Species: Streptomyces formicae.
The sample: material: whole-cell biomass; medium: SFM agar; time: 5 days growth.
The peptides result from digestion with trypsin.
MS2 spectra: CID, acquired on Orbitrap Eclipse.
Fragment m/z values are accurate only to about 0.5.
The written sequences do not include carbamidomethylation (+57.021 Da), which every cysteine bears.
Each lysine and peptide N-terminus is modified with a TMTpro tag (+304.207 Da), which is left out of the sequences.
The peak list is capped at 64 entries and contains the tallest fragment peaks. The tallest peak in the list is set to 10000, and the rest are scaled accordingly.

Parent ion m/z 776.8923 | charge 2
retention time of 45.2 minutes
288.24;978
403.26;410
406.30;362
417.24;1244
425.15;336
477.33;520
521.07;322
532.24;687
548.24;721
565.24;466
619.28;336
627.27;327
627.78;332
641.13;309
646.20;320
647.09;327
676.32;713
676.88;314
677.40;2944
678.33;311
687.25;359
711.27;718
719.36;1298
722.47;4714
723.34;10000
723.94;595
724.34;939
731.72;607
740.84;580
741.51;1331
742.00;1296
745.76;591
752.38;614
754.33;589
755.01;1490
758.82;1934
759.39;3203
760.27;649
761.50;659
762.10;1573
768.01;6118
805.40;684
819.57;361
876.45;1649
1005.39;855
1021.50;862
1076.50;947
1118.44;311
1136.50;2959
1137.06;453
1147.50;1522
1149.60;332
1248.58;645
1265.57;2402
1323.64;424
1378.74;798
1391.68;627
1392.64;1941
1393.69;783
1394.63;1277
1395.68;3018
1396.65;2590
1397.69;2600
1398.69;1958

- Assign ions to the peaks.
  768.01  precursor-H2O^2
1136.50  b9
677.40  b4
1265.57  b10
876.45  y8
1147.50  y11
417.24  y3
288.24  y2
1076.50  y10
1021.50  b8
1005.39  y9
1378.74  b11
548.24  b3
532.24  y4
805.40  b6
1248.58  b10-NH3
477.33  b2
406.30  b1
1118.44  b9-H2O
678.33  b4 M+1

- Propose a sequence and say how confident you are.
  TAAEGASEDELR
Reliability: 99%

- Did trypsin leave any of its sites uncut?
  There are none.

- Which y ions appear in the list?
  y2, y3, y4, y8, y9, y10 and y11.

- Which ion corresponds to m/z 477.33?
  Peak at m/z 477.33, assigned b2: the first 2 residues (TA), charge 1+.

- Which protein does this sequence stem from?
  Ribonuclease E/G (J4032_29995, A0ABY3WR63), residues 840 to 851 (shared; other genes: 1).